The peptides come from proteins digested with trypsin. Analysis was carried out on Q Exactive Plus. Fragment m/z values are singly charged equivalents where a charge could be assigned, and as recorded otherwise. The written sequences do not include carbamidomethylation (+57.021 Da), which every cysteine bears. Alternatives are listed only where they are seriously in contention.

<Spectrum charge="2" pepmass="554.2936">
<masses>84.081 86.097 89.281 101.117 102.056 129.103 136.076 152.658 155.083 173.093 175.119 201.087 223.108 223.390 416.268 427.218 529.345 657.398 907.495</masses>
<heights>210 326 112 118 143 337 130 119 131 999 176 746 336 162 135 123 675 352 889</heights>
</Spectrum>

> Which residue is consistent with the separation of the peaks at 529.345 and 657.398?
The distance between the peaks is 128.053, which fits the residue mass of glutamine (Q), 128.059.

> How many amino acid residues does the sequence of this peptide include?
It contains 9 residues.

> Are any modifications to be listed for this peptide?
No modifications to list.

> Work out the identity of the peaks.
175.119 y1 +R, 416.268 y3 +LQ, 529.345 y4 +I, 657.398 y5 +Q, 907.495 y7 +SY, 201.087 b2 +AE, 173.093 a2, 86.097 immonium L/I, 102.056 immonium E, 136.076 immonium Y

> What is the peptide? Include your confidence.
AESYQILQR [very strong]

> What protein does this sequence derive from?
A-type ATP synthase subunit A (atpA, A0A060HN08), residues 461 to 469.

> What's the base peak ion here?
m/z 173.093 is identified as a2, representing the first 2 residues (AE), charge 1+, minus CO.